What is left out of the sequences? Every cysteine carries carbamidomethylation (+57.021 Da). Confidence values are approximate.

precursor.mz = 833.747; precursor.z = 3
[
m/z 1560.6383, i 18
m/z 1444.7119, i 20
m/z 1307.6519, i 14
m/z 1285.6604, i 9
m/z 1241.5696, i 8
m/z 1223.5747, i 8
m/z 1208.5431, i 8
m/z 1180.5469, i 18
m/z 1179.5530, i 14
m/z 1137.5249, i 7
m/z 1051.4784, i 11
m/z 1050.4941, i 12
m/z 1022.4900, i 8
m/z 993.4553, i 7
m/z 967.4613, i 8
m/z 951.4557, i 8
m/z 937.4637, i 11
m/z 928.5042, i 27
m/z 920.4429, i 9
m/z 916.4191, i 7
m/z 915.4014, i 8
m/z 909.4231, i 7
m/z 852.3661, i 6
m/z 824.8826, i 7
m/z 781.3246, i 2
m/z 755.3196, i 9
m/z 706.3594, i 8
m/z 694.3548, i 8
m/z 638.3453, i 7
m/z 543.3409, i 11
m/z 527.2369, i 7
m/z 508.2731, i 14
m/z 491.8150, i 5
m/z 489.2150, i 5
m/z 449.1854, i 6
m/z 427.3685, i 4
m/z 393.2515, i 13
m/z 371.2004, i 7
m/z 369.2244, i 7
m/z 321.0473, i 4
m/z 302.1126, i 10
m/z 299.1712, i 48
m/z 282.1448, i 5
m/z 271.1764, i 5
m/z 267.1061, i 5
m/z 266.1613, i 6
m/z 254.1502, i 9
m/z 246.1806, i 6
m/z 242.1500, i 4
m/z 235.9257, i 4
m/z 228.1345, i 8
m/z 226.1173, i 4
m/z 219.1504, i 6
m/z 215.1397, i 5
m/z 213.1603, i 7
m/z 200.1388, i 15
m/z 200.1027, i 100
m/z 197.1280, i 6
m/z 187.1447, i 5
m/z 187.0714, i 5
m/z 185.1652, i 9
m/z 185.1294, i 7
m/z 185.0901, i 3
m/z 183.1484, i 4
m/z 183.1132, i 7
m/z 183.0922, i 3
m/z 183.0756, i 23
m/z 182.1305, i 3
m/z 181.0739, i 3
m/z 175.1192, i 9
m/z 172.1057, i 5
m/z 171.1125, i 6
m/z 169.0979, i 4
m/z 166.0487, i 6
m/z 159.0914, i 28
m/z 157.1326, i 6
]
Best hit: AQVLWAQEEHKNQGWWDFVK (high)
Chemical formula: C117H163N31O31
Monoisotopic mass: 2498.2131 Da
Matched intensity: 54%
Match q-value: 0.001
Order taken from the database: A1-Q2, L4-W5, A6-E9, N12-Q13, G14-W15, V19-K20
What each peak is: {"200.10": "b(2)", "299.17": "b(3)", "159.09": "Imm-W", "183.08": "b(2)-NH3", "1444.71": "y(11)", "1180.55": "y(9) iso1", "200.14": "int. QV-CO", "508.27": "y(4)", "1307.65": "y(10)", "1179.55": "y(9)", "393.25": "y(3)", "937.46": "y(7)", "302.11": "int. WD", "185.17": "int. VL-CO", "694.35": "y(5)", "228.13": "int. QV", "951.46": "y(15) 2+", "213.16": "int. VL", "371.20": "int. KNQ", "246.18": "y(2)", "266.16": "int. HK", "197.13": "y(3) 2+", "172.11": "a(2)", "282.14": "b(3)-NH3", "267.11": "int. EH", "271.18": "a(3)"}

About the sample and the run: Conditions of this sample: organism: Cuerna striata; material: spermatostyles (pooled from several males); extract: SDS-PAGE gel slice, in-gel tryptic digest; fraction: gel slice 2. Digest: trypsin. Note that the instrument was Orbitrap Fusion Lumos.